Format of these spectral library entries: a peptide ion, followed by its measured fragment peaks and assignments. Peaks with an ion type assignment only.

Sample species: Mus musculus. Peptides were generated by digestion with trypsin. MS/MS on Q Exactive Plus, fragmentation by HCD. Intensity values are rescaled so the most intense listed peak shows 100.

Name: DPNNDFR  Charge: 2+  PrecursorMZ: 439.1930
(70.066,100%) Imm-P
(87.056,17%) Imm-N
(88.040,9%) a_1
(112.087,8%) Imm-R-NH3
(120.081,22%) Imm-F
(158.092,9%) y_1-NH3
(175.119,51%) y_1
(185.092,40%) a_2
(195.076,10%) b_2-H2O
(212.102,10%) PN internal
(213.085,9%) b_2
(322.187,90%) y_2
(373.166,12%) y_6-NH3^2
(381.680,22%) y_6^2
(437.213,12%) y_3
(441.171,7%) b_4
(551.256,22%) y_4
(648.270,13%) y_5-NH3
(665.298,38%) y_5
Certainty: high, 99%

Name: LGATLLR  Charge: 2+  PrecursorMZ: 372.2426
(86.097,100%) Imm-L/I
(143.118,3%) a_2
(158.092,3%) y_1-NH3
(175.119,21%) y_1
(197.128,3%) TL-H2O internal
(215.138,3%) TL internal
(242.149,6%) b_3
(271.176,4%) y_2-NH3
(288.202,5%) y_2
(306.694,5%) y_6-H2O^2
(401.285,4%) y_3
(502.334,32%) y_4
(612.380,2%) y_6-H2O
(613.365,9%) y_6-NH3
(630.393,7%) y_6
Certainty: fairly high, 95%

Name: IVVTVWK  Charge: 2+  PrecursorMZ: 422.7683
(72.081,32%) Imm-V
(74.061,3%) Imm-T
(84.081,15%) Imm-K-NH3
(86.097,100%) Imm-L/I
(129.102,15%) y_1-H2O
(130.086,6%) y_1-NH3
(147.112,10%) y_1
(159.091,8%) Imm-W
(185.164,33%) a_2
(201.123,4%) VT internal
(213.159,10%) b_2
(282.180,7%) VVT-H2O internal
(300.193,2%) VVT internal
(316.163,2%) y_2-NH3
(333.191,18%) y_2
(432.261,3%) y_3
(533.306,6%) y_4
(632.375,13%) y_5
(731.448,4%) y_6
Certainty: high, 99%

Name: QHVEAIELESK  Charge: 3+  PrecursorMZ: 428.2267
(101.071,36%) a_1
(102.055,56%) Imm-E
(110.071,87%) Imm-H
(129.102,100%) y_1-H2O
(130.086,44%) y_1-NH3
(147.113,64%) y_1
(216.133,18%) y_2-H2O
(234.144,65%) y_2
(248.113,16%) b_2-H2O
(249.098,34%) b_2-NH3
(266.125,16%) b_2
(345.176,35%) y_3-H2O
(348.163,15%) b_3-NH3
(363.187,17%) y_3
(365.193,15%) b_3
(476.268,24%) y_4
(477.205,29%) b_4-NH3
(547.261,22%) b_5-H2O
(548.245,31%) b_5-NH3
(565.269,50%) b_5
(587.302,32%) y_5-H2O
(605.313,53%) y_5
Certainty: high, 99%

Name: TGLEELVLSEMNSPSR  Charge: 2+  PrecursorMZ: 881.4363
(143.117,3%) GL-CO internal
(159.076,8%) b_2
(171.112,7%) GL internal
(173.129,6%) LS-CO internal
(175.119,12%) y_1
(183.112,7%) LS-H2O internal
(185.092,6%) SP internal
(201.123,10%) LS internal
(215.139,6%) LE-CO internal
(243.132,12%) LE internal
(254.149,6%) b_3-H2O
(259.093,9%) EE internal
(272.159,12%) b_3
(359.204,13%) y_3
(372.176,14%) LEE internal
(383.191,8%) b_4-H2O
(401.203,12%) b_4
(446.238,11%) y_4
(502.249,5%) a_5
(512.236,12%) b_5-H2O
(530.245,18%) b_5
(560.281,9%) y_5
(615.334,5%) a_6
(625.316,9%) b_6-H2O
(643.328,16%) b_6
(691.318,17%) y_6
(742.403,10%) b_7
(820.355,18%) y_7
(872.426,3%) parent-H2O^2
(907.391,77%) y_8
(1020.476,100%) y_9
(1119.546,70%) y_10
(1232.627,28%) y_11
(1361.664,23%) y_12
(1490.715,11%) y_13
Certainty: high, 99%